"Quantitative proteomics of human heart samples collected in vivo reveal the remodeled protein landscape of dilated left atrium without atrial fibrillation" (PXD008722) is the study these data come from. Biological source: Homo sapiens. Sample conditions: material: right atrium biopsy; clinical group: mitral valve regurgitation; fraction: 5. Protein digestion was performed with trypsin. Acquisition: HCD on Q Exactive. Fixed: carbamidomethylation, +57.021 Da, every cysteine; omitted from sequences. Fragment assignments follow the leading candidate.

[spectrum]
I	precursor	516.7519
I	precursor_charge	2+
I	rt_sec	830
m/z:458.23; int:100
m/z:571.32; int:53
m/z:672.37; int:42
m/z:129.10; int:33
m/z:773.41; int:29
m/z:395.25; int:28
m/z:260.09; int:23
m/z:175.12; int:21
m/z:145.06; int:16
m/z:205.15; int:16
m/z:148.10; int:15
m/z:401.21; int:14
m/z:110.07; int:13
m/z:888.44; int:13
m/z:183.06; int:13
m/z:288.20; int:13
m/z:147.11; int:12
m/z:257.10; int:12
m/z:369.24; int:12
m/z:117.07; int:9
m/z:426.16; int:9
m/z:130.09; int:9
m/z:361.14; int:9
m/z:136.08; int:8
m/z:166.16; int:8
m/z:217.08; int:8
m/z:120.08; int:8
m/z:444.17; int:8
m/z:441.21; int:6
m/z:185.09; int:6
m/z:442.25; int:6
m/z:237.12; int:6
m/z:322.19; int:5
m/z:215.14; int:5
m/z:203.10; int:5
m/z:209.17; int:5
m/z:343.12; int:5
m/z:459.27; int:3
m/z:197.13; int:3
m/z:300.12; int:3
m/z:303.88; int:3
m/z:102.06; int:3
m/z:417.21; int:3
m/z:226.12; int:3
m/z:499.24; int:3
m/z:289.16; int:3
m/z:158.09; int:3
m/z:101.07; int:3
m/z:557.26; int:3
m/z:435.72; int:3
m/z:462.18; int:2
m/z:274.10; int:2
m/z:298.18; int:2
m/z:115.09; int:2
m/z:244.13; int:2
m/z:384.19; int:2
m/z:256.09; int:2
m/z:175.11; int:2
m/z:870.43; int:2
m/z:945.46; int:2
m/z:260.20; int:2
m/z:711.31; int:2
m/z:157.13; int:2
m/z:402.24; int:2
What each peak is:
  175.12 y(1) +R
  401.21 y(3) +PE
  458.23 y(4) +G
  571.32 y(5) +L
  672.37 y(6) +T
  773.41 y(7) +T
  888.44 y(8) +D
  945.46 y(9) +G
  145.06 b(2) +SG
  260.09 b(3) +D
  361.14 b(4) +T
  462.18 b(5) +T
  158.09 y(1)-NH3
  384.19 y(3)-NH3
  441.21 y(4)-NH3
  870.43 y(8)-H2O
  435.72 y(8)-H2O²⁺
  343.12 b(4)-H2O
  444.17 b(5)-H2O
  557.26 b(6)-H2O
  117.07 a(2)
  175.11 internal TT-CO
  185.09 internal TT-H2O
  197.13 internal TL-H2O
  203.10 internal TT
  215.14 internal TL
  217.08 internal DT
  256.09 internal GDT-H2O
  274.10 internal GDT
  102.06 Imm-E
Matches:
* SGDTTLGPER [confident]
Modifications: none
Formula: C41H69N13O18
Mass error: +0.9 ppm
Share of listed intensity explained: 60%
Backbone bonds with an ion: 8 of 9
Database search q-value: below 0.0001
Source protein: Filamin-A-interacting protein 1 (FILIP1, Q7Z7B0)
Position in protein: 967-976
Species: Homo sapiens
Order taken from the database: P8-E9